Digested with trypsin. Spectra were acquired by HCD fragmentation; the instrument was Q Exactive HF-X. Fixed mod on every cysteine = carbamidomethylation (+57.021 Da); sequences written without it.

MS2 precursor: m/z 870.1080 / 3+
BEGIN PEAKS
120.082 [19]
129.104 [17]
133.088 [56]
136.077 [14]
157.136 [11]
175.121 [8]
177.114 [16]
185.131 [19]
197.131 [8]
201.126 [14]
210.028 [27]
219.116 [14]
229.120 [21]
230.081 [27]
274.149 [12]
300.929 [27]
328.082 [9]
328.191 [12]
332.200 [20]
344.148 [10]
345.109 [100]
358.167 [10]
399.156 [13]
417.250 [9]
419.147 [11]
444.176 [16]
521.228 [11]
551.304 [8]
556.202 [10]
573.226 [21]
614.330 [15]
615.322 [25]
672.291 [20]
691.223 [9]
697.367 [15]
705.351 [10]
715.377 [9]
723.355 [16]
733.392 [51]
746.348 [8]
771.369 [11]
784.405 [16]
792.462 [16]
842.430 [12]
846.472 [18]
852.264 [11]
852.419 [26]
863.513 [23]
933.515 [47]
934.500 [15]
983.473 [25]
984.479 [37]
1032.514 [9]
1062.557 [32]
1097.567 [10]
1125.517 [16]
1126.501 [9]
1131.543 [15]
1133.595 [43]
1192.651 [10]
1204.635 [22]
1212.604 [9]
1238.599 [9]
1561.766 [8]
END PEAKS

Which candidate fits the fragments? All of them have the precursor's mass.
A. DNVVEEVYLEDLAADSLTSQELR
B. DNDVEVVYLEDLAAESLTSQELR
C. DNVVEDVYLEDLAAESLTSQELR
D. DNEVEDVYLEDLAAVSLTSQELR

Answer: B
Number of matched b and y ions: 6 for A, 13 for B, 11 for C and 6 for D.

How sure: 99%
Assignments:
175.121  y1+
417.250  y3+
733.392  y6+
846.472  y7+
933.515  y8+
1062.557  y9+
1133.595  y10+
1204.635  y11+
230.081  b2+
345.109  b3+
444.176  b4+
573.226  b5+
672.291  b6+
771.369  b7+
614.330  y5-H2O+
615.322  y5-NH3+
715.377  y6-H2O+
328.082  b3-NH3+
556.202  b5-NH3+
157.136  internal-LA-CO
185.131  internal-LA
201.126  internal-SL
229.120  internal-VE
328.191  internal-VEV
344.148  internal-DVE
358.167  internal-LED
521.228  internal-YLED
136.077  immonium Y